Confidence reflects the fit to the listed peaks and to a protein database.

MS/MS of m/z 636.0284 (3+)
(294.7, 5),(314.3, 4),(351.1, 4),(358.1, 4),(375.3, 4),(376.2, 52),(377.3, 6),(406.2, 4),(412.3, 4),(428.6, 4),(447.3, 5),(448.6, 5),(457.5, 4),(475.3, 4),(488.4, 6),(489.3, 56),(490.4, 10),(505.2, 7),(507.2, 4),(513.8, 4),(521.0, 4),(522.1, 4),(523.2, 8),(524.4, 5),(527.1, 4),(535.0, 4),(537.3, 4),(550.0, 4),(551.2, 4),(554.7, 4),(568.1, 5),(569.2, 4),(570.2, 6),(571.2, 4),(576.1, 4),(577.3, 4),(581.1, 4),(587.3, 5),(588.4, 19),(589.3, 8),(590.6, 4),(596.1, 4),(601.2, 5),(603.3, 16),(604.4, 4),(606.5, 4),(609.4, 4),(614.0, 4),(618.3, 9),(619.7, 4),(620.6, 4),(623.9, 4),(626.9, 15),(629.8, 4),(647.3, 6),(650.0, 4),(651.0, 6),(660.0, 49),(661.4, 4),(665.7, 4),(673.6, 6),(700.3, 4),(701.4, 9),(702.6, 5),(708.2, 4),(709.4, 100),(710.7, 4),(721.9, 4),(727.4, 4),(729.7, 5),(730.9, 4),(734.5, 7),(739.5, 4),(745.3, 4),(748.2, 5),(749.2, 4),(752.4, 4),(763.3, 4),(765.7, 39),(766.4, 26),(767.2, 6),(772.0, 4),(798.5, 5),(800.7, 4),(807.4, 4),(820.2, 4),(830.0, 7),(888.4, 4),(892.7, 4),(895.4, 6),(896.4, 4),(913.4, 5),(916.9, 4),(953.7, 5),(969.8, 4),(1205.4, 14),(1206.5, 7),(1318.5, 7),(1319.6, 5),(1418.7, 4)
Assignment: YEILQSVDDAAIVIK(tmt)
Assignment confidence: 99%
Modified residues: a TMT 6/10/11-plex tag on K15 | Precursor error: -1.5 ppm | Explained intensity: 51% | Bonds covered: 7 of 14 | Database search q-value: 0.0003 | Protein match: Interleukin enhancer-binding factor 3 (ILF3, Q12906) | Position in protein: 144-158 | Measured neutral mass: 1905.063 Da | Order not shown by the fragments: Y1-I3, L4-Q5, S6-V7, D8-A11
Ion assignments: y1 at 376.2, y1 M+1 at 377.3, b3 at 406.2, y2 at 489.3, y2 M+1 at 490.4, y8++ at 537.3, y3 at 588.4, y3 M+1 at 589.3, b11++ at 603.3, b5 at 647.3, b12++ at 660.0, y4 at 701.4, b13++ at 709.4, b14++ at 765.7, b11 at 1205.4, b11 M+1 at 1206.5, b12 at 1318.5, b12 M+1 at 1319.6

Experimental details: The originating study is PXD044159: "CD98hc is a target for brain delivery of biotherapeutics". Derived from Homo sapiens. The digest was prepared with trypsin. Tandem mass spectra were obtained on Orbitrap Fusion by means of CID fragmentation. Fragment tolerance: 0.5 m/z.